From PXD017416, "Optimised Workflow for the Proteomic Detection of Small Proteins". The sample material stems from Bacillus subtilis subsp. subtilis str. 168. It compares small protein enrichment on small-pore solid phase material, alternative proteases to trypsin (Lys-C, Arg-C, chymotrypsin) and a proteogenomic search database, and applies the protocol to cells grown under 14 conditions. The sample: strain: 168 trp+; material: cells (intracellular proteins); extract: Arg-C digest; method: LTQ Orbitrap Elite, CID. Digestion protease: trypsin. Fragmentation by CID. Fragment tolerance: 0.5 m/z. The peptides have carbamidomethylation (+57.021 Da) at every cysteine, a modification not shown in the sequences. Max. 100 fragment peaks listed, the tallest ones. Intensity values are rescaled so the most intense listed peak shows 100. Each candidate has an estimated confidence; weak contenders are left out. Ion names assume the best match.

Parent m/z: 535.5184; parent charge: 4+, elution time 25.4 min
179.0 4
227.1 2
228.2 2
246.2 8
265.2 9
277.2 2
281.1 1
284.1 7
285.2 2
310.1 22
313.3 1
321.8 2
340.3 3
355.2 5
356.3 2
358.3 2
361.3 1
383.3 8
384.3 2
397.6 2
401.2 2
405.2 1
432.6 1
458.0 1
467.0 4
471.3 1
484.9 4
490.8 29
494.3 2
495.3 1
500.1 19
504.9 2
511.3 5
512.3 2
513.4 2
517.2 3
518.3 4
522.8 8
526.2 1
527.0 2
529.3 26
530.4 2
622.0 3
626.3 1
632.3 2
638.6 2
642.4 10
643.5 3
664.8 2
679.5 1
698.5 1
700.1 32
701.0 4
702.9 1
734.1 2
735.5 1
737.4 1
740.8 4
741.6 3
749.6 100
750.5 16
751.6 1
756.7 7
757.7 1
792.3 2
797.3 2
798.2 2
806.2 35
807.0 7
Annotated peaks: 246.2 (y2) | 529.3 (y5) | 265.2 (y5^2+) | 642.4 (y6) | 638.6 (y11^2+) | 700.1 (b11^2+) | 749.6 (b12^2+) | 500.1 (b12^3+) | 806.2 (b13^2+) | 511.3 (y5-18) | 530.4 (y5 13C) | 643.5 (y6 13C)
ID: FEKQSDEYKNEVLPADVK
Estimated confidence: high
Mods: none
Molecular formula: C95H147N23O33
Calculated mass: 2138.0532 Da
Explained intensity: 55%
Bond coverage: 5 of 17
Source protein: Transketolase (tkt, P45694)
Protein's organism: Bacillus subtilis
Precursor neutral mass: 2138.044 Da